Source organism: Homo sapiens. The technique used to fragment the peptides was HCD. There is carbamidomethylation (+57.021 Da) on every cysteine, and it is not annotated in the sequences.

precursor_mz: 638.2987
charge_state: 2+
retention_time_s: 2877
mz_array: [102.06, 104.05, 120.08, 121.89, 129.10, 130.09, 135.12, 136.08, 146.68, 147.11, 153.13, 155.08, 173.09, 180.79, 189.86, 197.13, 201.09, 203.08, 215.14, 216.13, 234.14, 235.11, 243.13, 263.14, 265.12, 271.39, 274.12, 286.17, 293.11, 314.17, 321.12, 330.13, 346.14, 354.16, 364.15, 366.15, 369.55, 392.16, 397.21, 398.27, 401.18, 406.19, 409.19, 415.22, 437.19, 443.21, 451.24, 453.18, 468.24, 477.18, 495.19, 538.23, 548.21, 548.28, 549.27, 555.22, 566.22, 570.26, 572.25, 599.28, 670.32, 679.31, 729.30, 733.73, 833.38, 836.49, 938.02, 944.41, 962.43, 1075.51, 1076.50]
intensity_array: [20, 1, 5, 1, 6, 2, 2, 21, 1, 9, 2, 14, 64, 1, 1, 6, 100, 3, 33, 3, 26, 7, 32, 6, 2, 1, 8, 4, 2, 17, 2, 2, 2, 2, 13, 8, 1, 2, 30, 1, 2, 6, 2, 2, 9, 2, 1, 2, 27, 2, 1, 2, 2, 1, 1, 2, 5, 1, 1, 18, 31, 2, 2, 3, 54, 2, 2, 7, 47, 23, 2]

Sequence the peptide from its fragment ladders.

Precursor at m/z 638.2987 and 2+, hence neutral mass 1274.583 Da.

y ions: C-terminus first, starting mass water plus a proton (19.018):
y1 147.11: +128.09 = K
y2 234.14: +87.03 = S
y3 397.21: +163.07 = Y
y4 468.24: +71.03 = A
y5 599.28: +131.04 = M
y6 670.32: +71.04 = A
y7 833.38: +163.06 = Y
y8 962.43: +129.05 = E
y9 1075.51: +113.08 = L/I
Delta mass, final y ion to intact peptide (MH+): 200.08 = a gap consistent with A + E

The b ladder begins at 1.007 (a proton) and is read from the N-terminus:
b2 201.09: +200.08 = a gap consistent with A + E
b3 314.17: +113.08 = L/I
b4 443.21: +129.04 = E

From these steps alone: {200.08}LEYAMAYSK. L = Leu or Ile.

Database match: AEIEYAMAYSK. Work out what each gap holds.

Gap 200.08 -> AE (200.080)
Whole peptide: calculated 1274.585 Da, measured 1274.583.

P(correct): 99%
Fragment assignments: 201.09: b2, 173.09: a2, 833.38: y7, 962.43: y8, 215.14: EI-CO internal, 243.13: EI internal, 670.32: y6, 397.21: y3, 468.24: y4, 234.14: y2, 1075.51: y9, 136.08: imm(Y), 102.06: imm(E), 599.28: y5, 314.17: b3, 364.15: EYA internal, 147.11: y1, 437.19: YAMA internal, 366.15: YAM internal, 274.12: AMA internal, 944.41: y8-H2O, 235.11: YA internal, 129.10: y1-H2O, 406.19: IEY internal, 286.17: a3, 216.13: y2-H2O, 203.08: AM internal, 346.14: EYA-H2O internal, 293.11: EY internal, 415.22: a4, 130.09: y1-NH3, 443.21: b4, 453.18: MAYS internal, 265.12: EY-CO internal, 104.05: imm(M)